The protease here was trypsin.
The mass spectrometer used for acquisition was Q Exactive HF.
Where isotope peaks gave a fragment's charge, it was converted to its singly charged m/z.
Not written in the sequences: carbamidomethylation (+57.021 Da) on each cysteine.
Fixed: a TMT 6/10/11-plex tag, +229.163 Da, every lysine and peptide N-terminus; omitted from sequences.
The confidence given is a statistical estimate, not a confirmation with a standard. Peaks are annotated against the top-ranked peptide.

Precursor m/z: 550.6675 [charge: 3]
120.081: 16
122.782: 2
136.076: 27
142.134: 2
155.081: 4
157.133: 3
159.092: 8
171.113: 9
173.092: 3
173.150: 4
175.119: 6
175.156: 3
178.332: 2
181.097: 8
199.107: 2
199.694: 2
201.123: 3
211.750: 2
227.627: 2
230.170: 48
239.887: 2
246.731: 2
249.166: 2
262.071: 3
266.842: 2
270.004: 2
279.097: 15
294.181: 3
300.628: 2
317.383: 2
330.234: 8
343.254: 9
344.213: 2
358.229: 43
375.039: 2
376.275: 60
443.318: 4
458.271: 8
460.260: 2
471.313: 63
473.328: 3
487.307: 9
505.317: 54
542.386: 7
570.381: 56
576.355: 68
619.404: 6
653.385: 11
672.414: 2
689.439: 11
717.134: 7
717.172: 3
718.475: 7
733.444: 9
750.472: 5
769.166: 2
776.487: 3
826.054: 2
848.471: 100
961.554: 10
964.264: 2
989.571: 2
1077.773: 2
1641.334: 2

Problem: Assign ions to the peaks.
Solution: 376.275 [y1], 505.317 [y2], 576.355 [y3], 689.439 [y4], 358.229 [b1], 471.313 [b2], 570.381 [b3], 733.444 [b4], 848.471 [b5], 961.554 [b6], 487.307 [y2-18], 672.414 [y4-17], 330.234 [a1], 443.318 [a2], 542.386 [a3], 279.097 [internal-YD], 136.076 [Y immonium], 230.170 [tag ion]

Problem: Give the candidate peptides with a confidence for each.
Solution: QLVYDLIAEK
Assignment confidence: high, 99%

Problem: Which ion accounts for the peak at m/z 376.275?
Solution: m/z 376.275 represents y1, namely the last residue (K), charge 1+.

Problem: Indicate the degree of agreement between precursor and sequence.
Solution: The mass error is +0.1 ppm, as the calculated m/z is 550.6675.

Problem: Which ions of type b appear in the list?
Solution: b1, b2, b3, b4, b5 and b6.